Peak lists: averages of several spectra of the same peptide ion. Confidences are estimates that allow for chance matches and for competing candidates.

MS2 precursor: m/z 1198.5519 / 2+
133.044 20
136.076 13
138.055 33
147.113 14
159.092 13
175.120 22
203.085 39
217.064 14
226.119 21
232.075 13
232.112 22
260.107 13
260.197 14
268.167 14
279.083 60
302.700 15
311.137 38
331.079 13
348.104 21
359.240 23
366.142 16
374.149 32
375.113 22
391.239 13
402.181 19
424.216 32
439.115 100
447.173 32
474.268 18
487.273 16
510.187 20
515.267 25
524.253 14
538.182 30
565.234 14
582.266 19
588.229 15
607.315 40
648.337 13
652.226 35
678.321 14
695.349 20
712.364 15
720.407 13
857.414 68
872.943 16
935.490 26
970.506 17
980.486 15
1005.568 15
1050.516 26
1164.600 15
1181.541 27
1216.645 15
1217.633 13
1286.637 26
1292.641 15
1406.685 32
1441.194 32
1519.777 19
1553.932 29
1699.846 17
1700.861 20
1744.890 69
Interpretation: MM(ox)C(cam)VNPQLNELDNTISEMLK
Certainty: uncertain
Runners-up: M(ox)MC(cam)VNPQLNELDNTISEMLK (uncertain)
Assignments for the leading candidate: {"133.04": "imm C(cam)", "147.11": "y1+", "260.20": "y2+", "279.08": "b2+", "374.15": "internal-C(cam)VN", "375.11": "b3-CH4SO+", "391.24": "y3+", "439.12": "b3+", "510.19": "a4+", "538.18": "b4+", "588.23": "b5-CH4SO+", "607.32": "y5+", "652.23": "b5+", "872.94": "y15++", "935.49": "y8+", "1050.52": "y9+", "1292.64": "y11+", "1406.69": "y12+", "1519.78": "y13+", "1744.89": "y15+"}

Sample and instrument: The sample is from Escherichia coli. Which fragmentation method? HCD.